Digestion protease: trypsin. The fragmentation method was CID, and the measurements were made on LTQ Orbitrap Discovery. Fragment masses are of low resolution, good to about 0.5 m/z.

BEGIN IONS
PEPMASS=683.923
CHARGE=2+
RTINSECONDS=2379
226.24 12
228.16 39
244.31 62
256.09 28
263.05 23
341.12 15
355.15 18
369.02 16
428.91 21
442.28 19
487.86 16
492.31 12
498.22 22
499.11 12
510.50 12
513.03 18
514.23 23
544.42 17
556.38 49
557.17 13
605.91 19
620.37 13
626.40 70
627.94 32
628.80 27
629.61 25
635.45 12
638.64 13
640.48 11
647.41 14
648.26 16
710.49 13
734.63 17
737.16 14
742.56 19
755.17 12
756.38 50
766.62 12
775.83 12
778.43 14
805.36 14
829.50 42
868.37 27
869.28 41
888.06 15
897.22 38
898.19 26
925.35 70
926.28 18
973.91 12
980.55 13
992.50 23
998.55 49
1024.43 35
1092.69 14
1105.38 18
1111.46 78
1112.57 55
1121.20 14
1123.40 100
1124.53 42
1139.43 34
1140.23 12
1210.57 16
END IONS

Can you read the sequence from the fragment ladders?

Neutral precursor mass: 1365.831 Da, from m/z 683.923 at charge 2+.

In the y series, reading runs from the C-terminus and begins at water plus a proton (19.018):
y? 442.28: +423.26 = an open gap
y? 627.94: +185.66 = maybe W, or A + D, or E + G, or S + V; order not shown
y? 756.38: +128.44 = K/Q
y? 869.28: +112.90 = L/I
y? 998.55: +129.27 = E
y? 1111.46: +112.91 = L/I
y? 1210.57: +99.11 = V
From the final y ion to the whole peptide (MH+): 156.27 = V with the terminal +57.02

b-ion ladder, read starting at the N-terminus, from a single proton (1.007):
b2 256.09: +255.08 = maybe R + V; order not shown
b3 369.02: +112.93 = L/I
b4 498.22: +129.20 = E
b? 925.35: +427.13 = an open gap
b? 1024.43: +99.08 = V
b? 1123.40: +98.97 = V
Delta (MH+ - H2O - last b): 225.43 = maybe K/Q + P; order not shown

Partial sequence: [+57.0215]-VVLEL(K/Q)(185.66 Da)VV(225.43 Da). L stands for leucine or isoleucine, which have the same mass.

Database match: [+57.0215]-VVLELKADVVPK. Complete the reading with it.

185.66 = AD (calculated 186.064)
225.43 = PK (calculated 225.148)
Its calculated mass is 1365.823 Da, and the precursor gives 1365.831.

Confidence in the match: very likely, 85%
Annotation: {"y4": 442.28, "y6": 627.94, "y7": 756.38, "y8": 869.28, "y9": 998.55, "y10": 1111.46, "y10²⁺": 556.38, "y11": 1210.57, "y11²⁺": 605.91, "b2": 256.09, "b3": 369.02, "b4": 498.22, "b8": 925.35, "b9": 1024.43, "b10": 1123.40, "b10-H2O": 1105.38, "a2": 228.16, "a3": 341.12, "b8 13C": 926.28, "y10 13C": 1112.57, "b10 13C": 1124.53}